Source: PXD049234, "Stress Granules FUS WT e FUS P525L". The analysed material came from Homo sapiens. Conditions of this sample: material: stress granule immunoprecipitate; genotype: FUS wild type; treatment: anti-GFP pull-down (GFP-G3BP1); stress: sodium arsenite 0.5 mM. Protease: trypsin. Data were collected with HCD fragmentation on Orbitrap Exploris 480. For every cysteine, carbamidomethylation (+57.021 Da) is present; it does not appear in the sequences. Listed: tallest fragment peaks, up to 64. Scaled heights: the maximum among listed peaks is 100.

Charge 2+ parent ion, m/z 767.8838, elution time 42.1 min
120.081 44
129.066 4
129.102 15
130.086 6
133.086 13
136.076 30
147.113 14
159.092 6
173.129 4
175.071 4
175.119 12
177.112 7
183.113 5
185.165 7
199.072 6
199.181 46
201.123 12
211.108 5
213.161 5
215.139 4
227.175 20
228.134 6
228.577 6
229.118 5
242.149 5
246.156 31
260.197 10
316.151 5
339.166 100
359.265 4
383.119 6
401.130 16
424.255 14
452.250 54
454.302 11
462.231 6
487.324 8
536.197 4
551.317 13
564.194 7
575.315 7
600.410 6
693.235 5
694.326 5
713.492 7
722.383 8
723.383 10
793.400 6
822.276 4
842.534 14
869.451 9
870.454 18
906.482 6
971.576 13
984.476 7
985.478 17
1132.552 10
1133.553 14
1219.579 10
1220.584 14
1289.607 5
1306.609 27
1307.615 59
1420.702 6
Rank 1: (-17.03)-QSSDYEELIQVLK
Reliability: 0.99
Other contenders: none in contention
Mods: cyclisation to pyroglutamate on the N-terminus; Elemental formula: C68H107N15O25; Cleavages seen: 10 of 12; Species: Homo sapiens; Precursor neutral mass: 1533.753 Da; Stretches of unproven order: Q1-S2, S3-D4
Labelled peaks: y1-H2O at 129.102 | y1-NH3 at 130.086 | imm(Y) at 136.076 | y1 at 147.113 | b2 at 199.072 | y2 at 260.197 | y3 at 359.265 | b4-H2O at 383.119 | b4 at 401.130 | y4 at 487.324 | a5 at 536.197 | b5 at 564.194 | y5 at 600.410 | b6 at 693.235 | y6 at 713.492 | b7 at 822.276 | y7 at 842.534 | y8 at 971.576